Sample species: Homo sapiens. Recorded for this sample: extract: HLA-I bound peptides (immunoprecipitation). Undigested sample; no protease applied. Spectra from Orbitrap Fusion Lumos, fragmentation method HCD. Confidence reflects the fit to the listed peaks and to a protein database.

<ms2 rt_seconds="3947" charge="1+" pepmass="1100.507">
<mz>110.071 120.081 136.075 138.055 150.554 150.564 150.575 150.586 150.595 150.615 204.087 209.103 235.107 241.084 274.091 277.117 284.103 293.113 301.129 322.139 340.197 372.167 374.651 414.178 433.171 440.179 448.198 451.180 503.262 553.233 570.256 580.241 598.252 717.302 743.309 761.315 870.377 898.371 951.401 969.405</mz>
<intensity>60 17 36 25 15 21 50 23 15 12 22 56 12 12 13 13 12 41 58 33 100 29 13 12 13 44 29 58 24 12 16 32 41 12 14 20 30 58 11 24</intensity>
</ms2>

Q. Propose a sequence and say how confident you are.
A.
1. SAYEFYHAL | 99%

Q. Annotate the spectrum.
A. 110.071 -> immonium H, 120.081 -> immonium F, 136.075 -> immonium Y, 209.103 -> internal HA, 235.107 -> internal AY, 277.117 -> internal EF, 293.113 -> internal YE, 301.129 -> internal YH, 322.139 -> b3, 340.197 -> y3, 372.167 -> internal YHA, 433.171 -> b4-H2O, 440.179 -> internal YEF, 448.198 -> internal FYH, 451.180 -> b4, 503.262 -> y4, 570.256 -> a5, 580.241 -> b5-H2O, 598.252 -> b5, 743.309 -> b6-H2O, 761.315 -> b6, 870.377 -> a7, 898.371 -> b7, 951.401 -> b8-H2O, 969.405 -> b8